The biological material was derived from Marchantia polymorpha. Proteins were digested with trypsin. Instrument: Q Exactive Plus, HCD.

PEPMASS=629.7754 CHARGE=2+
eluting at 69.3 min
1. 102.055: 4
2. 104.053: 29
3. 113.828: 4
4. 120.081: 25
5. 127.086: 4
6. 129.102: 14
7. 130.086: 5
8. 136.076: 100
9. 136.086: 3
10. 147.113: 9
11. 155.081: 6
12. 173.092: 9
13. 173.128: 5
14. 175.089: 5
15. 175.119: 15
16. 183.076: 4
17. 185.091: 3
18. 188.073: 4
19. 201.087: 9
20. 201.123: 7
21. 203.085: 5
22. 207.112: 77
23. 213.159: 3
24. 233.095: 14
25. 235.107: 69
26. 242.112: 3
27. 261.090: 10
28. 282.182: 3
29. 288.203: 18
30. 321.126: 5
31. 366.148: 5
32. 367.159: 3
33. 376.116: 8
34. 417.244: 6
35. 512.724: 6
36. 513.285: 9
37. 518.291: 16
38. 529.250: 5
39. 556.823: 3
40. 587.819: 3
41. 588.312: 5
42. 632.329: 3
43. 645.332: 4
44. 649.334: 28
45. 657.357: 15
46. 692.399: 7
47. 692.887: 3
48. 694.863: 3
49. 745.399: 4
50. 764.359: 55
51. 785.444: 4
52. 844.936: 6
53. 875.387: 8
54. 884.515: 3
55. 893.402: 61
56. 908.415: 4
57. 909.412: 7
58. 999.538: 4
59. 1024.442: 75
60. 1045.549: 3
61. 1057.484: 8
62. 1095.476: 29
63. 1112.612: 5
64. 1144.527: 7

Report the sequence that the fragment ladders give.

Neutral mass 1257.536 Da (precursor m/z 629.7754, 2+).

y ladder from the C-terminus, baseline water + proton = 19.018:
y1 175.119: +156.101 = R
y2 288.203: +113.084 = L/I
y3 417.244: +129.041 = E
y4 518.291: +101.047 = T
y5 649.334: +131.043 = M
y6 764.359: +115.025 = D
y7 893.402: +129.043 = E
y8 1024.442: +131.040 = M
y9 1095.476: +71.034 = A
Intact peptide (MH+) less the final y ion: 163.07 = Y

Stepping through the b ions from the N-terminus, beginning from a proton (1.007):
b2 235.107: +234.100 = perhaps A + Y, or F + S, or H + P (order unknown)
b3 366.148: +131.041 = M

The matching sequence is YAMEDMTELR, which has a calculated mass of 1257.537 Da. The masses do not tell L from I, so that choice is not read from the ladders.

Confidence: near certain
Peak labels:
ion	m/z
imm(E)	102.055
imm(M)	104.053
imm(Y)	136.076
int(AM-CO)	175.089
y1	175.119
int(AM)	203.085
a2	207.112
int(MT)	233.095
b2	235.107
int(ME)	261.090
y2	288.203
b3	366.148
int(MED)	376.116
y3	417.244
y8²⁺	512.724
y4	518.291
y5	649.334
y6	764.359
y7-H2O	875.387
y7	893.402
y8	1024.442
y9	1095.476